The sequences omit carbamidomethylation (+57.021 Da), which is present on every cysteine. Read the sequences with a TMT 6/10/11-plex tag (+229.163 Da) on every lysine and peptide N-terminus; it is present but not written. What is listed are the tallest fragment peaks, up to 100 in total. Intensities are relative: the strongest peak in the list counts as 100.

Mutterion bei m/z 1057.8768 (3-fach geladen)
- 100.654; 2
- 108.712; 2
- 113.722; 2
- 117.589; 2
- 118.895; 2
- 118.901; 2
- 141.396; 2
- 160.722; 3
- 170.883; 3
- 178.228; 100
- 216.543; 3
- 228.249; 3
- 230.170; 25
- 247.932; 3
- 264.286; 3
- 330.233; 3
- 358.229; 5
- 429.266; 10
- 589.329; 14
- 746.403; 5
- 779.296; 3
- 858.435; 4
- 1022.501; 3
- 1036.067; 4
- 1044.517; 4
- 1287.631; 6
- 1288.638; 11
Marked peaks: 230.17 whole tag, 589.33 y5+, 429.27 b2+, 1287.63 y13+, 358.23 b1+, 746.40 b5-CH4SO+, 858.44 y8+, 330.23 a1+
Ranked matches:
* QAFSM[Oxidation]YEPGSALKPFGGAPGDELATR - possible
Observed mass: 3170.609 Da

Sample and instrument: Species: Rattus norvegicus. Protein digestion was performed with trypsin. Instrument: Q Exactive (fragmentation by HCD).